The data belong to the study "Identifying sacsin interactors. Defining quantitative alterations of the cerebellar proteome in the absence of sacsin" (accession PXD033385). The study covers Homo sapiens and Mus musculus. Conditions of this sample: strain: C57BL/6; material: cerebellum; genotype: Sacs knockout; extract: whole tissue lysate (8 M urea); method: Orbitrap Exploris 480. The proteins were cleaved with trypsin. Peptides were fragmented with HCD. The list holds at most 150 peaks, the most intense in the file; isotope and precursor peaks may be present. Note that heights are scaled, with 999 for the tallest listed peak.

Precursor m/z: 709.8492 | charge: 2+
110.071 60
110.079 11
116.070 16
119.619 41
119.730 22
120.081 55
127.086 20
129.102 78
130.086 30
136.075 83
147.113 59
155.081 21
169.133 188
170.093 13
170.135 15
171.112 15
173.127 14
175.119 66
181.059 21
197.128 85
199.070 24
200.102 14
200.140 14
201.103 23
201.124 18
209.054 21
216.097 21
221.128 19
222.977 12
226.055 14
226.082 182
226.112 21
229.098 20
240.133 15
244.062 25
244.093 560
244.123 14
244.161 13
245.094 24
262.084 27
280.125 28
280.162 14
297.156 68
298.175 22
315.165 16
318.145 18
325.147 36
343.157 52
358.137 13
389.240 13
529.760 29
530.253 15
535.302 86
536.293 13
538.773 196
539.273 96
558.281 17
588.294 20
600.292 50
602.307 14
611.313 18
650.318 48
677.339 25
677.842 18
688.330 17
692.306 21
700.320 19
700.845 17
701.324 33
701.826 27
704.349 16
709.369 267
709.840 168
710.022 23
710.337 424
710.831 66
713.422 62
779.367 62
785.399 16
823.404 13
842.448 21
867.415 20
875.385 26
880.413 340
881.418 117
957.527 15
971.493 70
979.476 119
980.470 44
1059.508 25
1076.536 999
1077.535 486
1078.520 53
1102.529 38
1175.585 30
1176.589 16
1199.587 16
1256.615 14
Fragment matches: 175.12 y1, 535.30 y4, 650.32 y5, 779.37 y6, 880.41 y7, 979.48 y8, 1076.54 y9, 538.77 y9++, 1175.59 y10, 588.29 y10++, 244.09 b2, 343.16 b3, 1059.51 y9-NH3, 529.76 y9-H2O++, 530.25 y9-NH3++, 226.08 b2-H2O, 325.15 b3-H2O, 216.10 a2, 315.17 a3, 700.85 precursor-H2O++, 701.32 precursor-NH3++, 169.13 int. VP-CO, 173.13 int. VT-CO, 197.13 int. VP, 201.12 int. VT, 298.18 int. PVT, 120.08 imm(F), 170.14 int. VP-CO isotope, 245.09 b2 isotope, 539.27 y9++ isotope, 701.83 precursor-NH3++ isotope, 881.42 y7 isotope, 1077.54 y9 isotope, 1176.59 y10 isotope
ID: ENVPVTEDNFVR, probability 99%
Modifications: none; Molecular formula: C61H95N17O22; Theoretical neutral mass: 1417.6838 Da; Share of listed intensity explained: 62%; Cleavages seen: 8 of 11; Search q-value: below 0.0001; Source protein: Quinone oxidoreductase-like protein 1 (Cryzl1, Q921W4); Protein's organism: Mus musculus; Order not shown by the fragments: E1-N2, N9-V11